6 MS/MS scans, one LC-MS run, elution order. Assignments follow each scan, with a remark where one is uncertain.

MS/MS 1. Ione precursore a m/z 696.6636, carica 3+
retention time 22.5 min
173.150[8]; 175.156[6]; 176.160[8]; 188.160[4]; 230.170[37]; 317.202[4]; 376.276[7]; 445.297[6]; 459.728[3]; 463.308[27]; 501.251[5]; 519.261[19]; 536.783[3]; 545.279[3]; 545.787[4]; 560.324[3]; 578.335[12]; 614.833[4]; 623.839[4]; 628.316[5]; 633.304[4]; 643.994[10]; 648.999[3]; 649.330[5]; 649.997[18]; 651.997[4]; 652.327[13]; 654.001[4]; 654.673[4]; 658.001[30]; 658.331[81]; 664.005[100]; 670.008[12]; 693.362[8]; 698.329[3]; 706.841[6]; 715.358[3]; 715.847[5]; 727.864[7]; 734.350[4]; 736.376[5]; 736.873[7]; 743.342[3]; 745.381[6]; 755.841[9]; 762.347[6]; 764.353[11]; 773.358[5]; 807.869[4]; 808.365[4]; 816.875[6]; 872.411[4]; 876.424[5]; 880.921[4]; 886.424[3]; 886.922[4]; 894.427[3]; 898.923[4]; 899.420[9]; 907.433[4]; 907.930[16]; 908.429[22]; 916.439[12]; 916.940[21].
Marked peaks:
cleaved tag 230.17
b1 317.20
y1 376.28
y2-H2O 445.30
b6++ 459.73
y2 463.31
b3-H2O 501.25
b3 519.26
y8-H3PO4++ 536.78
y3-H2O 560.32
y3 578.34
y9-H3PO4++ 614.83
b4 633.30
b10-H3PO4++ 649.33
prec-H3PO4+++ 664.01
y4 693.36
b11-H3PO4++ 706.84
a5 734.35
y11-H3PO4++ 736.38
y11-H3PO4++ iso1 736.87
b5 762.35
b12-H3PO4++ 764.35
b13-H3PO4++ 807.87
b13-H3PO4++ iso1 808.37
Candidate sequences:
#1 [TMT6plex]-SSDNERGPS[Phospho]RDDSK[TMT6plex] | 99%
Calculated mass: 2086.9686 Da | Measured neutral mass: 2086.969 Da

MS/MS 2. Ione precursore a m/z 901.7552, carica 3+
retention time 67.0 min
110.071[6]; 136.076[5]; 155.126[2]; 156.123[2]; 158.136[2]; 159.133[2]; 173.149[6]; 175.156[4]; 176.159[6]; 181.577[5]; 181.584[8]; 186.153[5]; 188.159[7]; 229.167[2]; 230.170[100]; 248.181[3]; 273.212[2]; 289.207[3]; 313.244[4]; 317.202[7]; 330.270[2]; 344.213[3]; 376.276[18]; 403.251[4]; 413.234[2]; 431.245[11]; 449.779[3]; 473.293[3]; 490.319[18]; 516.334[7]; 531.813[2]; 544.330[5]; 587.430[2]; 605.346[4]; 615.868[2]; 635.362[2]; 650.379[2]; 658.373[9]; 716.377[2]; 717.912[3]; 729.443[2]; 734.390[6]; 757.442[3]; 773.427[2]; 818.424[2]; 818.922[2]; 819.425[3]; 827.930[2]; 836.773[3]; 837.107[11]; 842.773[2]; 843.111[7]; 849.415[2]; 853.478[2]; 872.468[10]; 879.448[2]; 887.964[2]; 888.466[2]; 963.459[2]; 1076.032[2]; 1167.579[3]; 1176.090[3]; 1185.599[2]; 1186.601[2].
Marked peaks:
imm Y 136.08
cleaved tag 230.17
a1 289.21
b1 317.20
y1 376.28
a2 403.25
b2-H2O 413.23
b2 431.25
y2-NH3 473.29
y2 490.32
a3 516.33
b3 544.33
y3 605.35
b4 658.37
y4-H2O 716.38
a5 729.44
y4 734.39
b5 757.44
y5 849.42
b6 872.47
y6 963.46
Candidate sequences:
#1 [TMT6plex]-SNINVDK[TMT6plex]S[Phospho]Y[Phospho]TNDEDNK[TMT6plex] | 35%
#2 [TMT6plex]-SNINVDK[TMT6plex]S[Phospho]YT[Phospho]NDEDNK[TMT6plex] | 35%
#3 [TMT6plex]-SNINVDK[TMT6plex]SY[Phospho]T[Phospho]NDEDNK[TMT6plex] | 25%
The peaks do not settle the modification site.
Measured neutral mass: 2702.244 Da

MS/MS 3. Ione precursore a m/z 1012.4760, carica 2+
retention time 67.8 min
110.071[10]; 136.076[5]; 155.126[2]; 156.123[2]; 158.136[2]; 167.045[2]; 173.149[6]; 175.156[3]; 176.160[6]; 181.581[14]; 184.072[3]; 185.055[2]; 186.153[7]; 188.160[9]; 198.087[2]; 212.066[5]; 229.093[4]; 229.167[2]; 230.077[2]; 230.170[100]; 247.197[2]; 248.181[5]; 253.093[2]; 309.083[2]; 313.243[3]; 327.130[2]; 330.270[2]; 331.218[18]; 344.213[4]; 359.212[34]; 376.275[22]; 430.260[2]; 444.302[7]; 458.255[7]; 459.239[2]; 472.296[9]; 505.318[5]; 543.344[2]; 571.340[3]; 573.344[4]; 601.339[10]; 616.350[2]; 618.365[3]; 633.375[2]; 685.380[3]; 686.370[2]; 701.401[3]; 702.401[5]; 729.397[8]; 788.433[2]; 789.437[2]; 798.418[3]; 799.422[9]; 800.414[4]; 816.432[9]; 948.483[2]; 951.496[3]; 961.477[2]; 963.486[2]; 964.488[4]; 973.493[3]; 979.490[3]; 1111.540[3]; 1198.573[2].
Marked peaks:
imm Y 136.08
cleaved tag 230.17
a1 331.22
b1 359.21
y1 376.28
a2 444.30
b2 472.30
y2 505.32
a3 573.34
b3 601.34
y3-NH3 616.35
y3 633.38
a4 701.40
y4-H3PO4 702.40
b4 729.40
a5 788.43
a5 iso1 789.44
b5-H2O 798.42
b5 816.43
a6 951.50
b6-H2O 961.48
prec-H3PO4++ 963.49
b6 979.49
Candidate sequences:
#1 [TMT6plex]-EIEQSYMNS[Phospho]QEK[TMT6plex] | 99%
Calculated mass: 2022.9375 Da | Measured neutral mass: 2022.937 Da

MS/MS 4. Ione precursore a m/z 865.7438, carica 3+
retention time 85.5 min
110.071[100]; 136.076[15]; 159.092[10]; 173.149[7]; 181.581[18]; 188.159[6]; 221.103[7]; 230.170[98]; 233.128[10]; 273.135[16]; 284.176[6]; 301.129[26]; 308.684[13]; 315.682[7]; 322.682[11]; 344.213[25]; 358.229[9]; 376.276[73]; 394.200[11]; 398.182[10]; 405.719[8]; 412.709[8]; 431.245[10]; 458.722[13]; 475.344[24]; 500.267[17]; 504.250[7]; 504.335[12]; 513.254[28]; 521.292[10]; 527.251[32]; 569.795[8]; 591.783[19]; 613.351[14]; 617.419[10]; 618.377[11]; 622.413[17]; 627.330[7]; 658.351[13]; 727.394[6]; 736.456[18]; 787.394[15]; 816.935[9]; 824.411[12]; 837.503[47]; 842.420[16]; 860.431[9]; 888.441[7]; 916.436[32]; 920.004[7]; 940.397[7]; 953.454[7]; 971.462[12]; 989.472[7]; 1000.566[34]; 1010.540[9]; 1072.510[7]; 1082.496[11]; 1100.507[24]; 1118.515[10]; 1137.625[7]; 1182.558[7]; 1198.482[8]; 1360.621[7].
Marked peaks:
imm H 110.07
imm Y 136.08
cleaved tag 230.17
internal-YH-CO 273.14
internal-YH 301.13
b1 344.21
y1 376.28
internal-PYH 398.18
b2 431.25
y2 475.34
b3-H3PO4 500.27
b4-H3PO4 613.35
y3 622.41
b5-H3PO4 727.39
y4 736.46
y5 837.50
b6-H3PO4 842.42
b6 940.40
b7-H3PO4 971.46
y6 1000.57
b8-H3PO4 1100.51
y7 1137.63
b8 1198.48
b10-H3PO4 1360.62
Candidate sequences:
#1 [TMT6plex]-NSS[Phospho]INDEEPYHYTNFVK[TMT6plex] | 95%
Calculated mass: 2594.2096 Da | Measured neutral mass: 2594.210 Da

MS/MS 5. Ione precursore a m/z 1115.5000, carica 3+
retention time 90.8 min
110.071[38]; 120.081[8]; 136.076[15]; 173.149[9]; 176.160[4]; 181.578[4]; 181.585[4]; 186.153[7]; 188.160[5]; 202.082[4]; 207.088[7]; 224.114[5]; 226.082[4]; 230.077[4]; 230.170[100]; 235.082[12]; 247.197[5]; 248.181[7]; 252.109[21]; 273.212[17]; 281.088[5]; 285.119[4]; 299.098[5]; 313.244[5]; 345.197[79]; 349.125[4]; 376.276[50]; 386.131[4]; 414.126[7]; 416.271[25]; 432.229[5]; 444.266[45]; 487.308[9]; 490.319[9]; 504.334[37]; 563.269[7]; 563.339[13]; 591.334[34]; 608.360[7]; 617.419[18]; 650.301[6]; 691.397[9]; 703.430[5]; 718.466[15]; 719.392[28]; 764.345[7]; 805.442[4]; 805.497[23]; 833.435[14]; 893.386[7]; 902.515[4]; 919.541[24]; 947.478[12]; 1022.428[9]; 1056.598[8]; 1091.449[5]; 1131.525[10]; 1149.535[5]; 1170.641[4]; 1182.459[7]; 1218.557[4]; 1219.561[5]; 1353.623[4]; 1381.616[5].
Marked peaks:
imm H 110.07
imm F 120.08
imm Y 136.08
internal-NS 202.08
internal-NH-CO 224.11
internal-ND 230.08
cleaved tag 230.17
internal-NH 252.11
internal-IS[Phospho] 281.09
b1 345.20
y1 376.28
a2 416.27
b2 444.27
y2-NH3 487.31
y2 504.33
a3 563.34
b3 591.33
y3 617.42
a4 691.40
y4 718.47
b4 719.39
a5 805.44
y5 805.50
b5 833.44
y6-NH3 902.52
y6 919.54
b6 947.48
y7 1056.60
b8-H2O 1131.53
b8 1149.54
y8 1170.64
b9-H3PO4 1218.56
b9-H3PO4 iso1 1219.56
b10-H3PO4 1381.62
Candidate sequences:
#1 [TMT6plex]-DVFQNNSDS[Phospho]YIS[Phospho]SNDVNHNSTIQK[TMT6plex] | 35%
#2 [TMT6plex]-DVFQNNSDS[Phospho]YISS[Phospho]NDVNHNSTIQK[TMT6plex] | 25%
#3 [TMT6plex]-DVFQNNSDSYIS[Phospho]S[Phospho]NDVNHNSTIQK[TMT6plex] | 15%
#4 [TMT6plex]-DVFQNNS[Phospho]DSYIS[Phospho]SNDVNHNSTIQK[TMT6plex] | 5%
The peaks do not settle the modification site.
Measured neutral mass: 3343.478 Da

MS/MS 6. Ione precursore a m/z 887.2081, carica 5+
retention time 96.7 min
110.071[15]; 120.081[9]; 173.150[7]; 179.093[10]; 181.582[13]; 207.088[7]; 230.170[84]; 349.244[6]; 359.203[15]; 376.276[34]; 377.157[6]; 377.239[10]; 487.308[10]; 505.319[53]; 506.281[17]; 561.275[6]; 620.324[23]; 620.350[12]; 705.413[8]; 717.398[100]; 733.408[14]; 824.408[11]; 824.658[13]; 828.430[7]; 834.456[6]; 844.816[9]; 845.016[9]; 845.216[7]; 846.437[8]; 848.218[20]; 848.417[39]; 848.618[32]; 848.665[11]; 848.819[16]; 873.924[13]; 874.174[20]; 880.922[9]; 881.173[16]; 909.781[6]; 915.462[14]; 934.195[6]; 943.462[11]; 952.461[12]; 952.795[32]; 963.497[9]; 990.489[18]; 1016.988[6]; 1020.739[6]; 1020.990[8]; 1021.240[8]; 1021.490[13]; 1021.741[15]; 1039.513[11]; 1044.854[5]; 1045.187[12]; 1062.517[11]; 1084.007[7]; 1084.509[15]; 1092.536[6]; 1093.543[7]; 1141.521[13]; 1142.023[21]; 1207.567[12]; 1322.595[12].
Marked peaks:
imm H 110.07
imm F 120.08
cleaved tag 230.17
a1 349.24
y4++ 359.20
y1 376.28
b1 377.24
y2-H2O 487.31
y2 505.32
b2 506.28
b3 620.32
y3 620.35
a4 705.41
y4 717.40
b4 733.41
y5-H2O 828.43
b5 834.46
y5 846.44
y6-H3PO4 915.46
b18+++ 952.46
b18+++ iso1 952.80
b6 963.50
b14++ 1084.01
y14-H3PO4++ 1084.51
b7 1092.54
b7 iso1 1093.54
b15++ 1141.52
y15-H3PO4++ 1142.02
b8 1207.57
b9 1322.60
Candidate sequences:
#1 [TMT6plex]-FENITEEDDK[TMT6plex]ENEDDSK[TMT6plex]EIFS[Phospho]HS[Phospho]EPDEK[TMT6plex] | 70%
#2 [TMT6plex]-FENITEEDDK[TMT6plex]ENEDDS[Phospho]K[TMT6plex]EIFSHS[Phospho]EPDEK[TMT6plex] | 25%
The peaks do not settle the modification site.
Measured neutral mass: 4431.004 Da

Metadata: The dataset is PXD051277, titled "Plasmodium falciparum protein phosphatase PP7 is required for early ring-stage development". Sample source (organism): Plasmodium falciparum 3D7. Recorded for this sample: strain: 3D7 DiCre PP7-HA:loxP; material: schizonts (saponin-lysed parasite pellet); medium: RPMI 1640 with Albumax II in human erythrocytes; extract: SMOAC phosphopeptide enrichment, basic reversed-phase fractionation; tmt channels: vehicle (DMSO) vs rapamycin-induced PP7 disruption, 5 each; fraction: fraction 4. The proteins underwent trypsin digestion. Fragmentation: HCD; instrument: Orbitrap Eclipse.